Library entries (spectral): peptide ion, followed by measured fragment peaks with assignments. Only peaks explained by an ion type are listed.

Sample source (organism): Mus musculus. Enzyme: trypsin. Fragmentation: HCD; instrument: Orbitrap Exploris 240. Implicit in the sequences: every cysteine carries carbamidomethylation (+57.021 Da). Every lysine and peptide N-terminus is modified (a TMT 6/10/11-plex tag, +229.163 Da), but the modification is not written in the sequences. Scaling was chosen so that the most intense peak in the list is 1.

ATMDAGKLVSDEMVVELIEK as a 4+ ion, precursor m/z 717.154
    (230.170,0.711) (tag ion)
    (376.276,0.802) (y1)
    (487.307,0.100) (y2-H2O)
    (505.318,0.731) (y2)
    (567.323,0.186) (b7++)
    (618.402,0.518) (y3)
    (623.865,0.231) (b8++)
    (648.322,0.113) (b4)
    (673.399,0.326) (b9++)
    (731.487,0.089) (y4)
    (774.428,0.377) (b11++)
    (838.949,1.000) (b12++)
    (860.528,0.158) (y5)
    (904.470,0.829) (b13++)
    (954.003,0.548) (b14++)
    (1003.540,0.096) (b15++)
    (1068.059,0.175) (b16++)
Assignment confidence: high, 99%

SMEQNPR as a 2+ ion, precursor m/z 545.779
    (112.087,0.241) (imm. R-NH3)
    (158.092,0.276) (y1-NH3)
    (175.119,1.000) (y1)
    (230.170,0.656) (tag ion)
    (255.145,0.397) (y2-NH3)
    (272.172,0.200) (y2)
    (317.202,0.147) (b1)
    (448.242,0.106) (b2)
    (514.273,0.158) (y4)
    (536.772,0.113) (prec-H2O++)
    (577.286,0.205) (b3)
    (677.352,0.185) (a4)
    (705.343,0.268) (b4)
    (774.361,0.097) (y6)
    (791.393,0.092) (a5)
    (819.383,0.176) (b5)
    (916.439,0.108) (b6)
Assignment confidence: high, 99%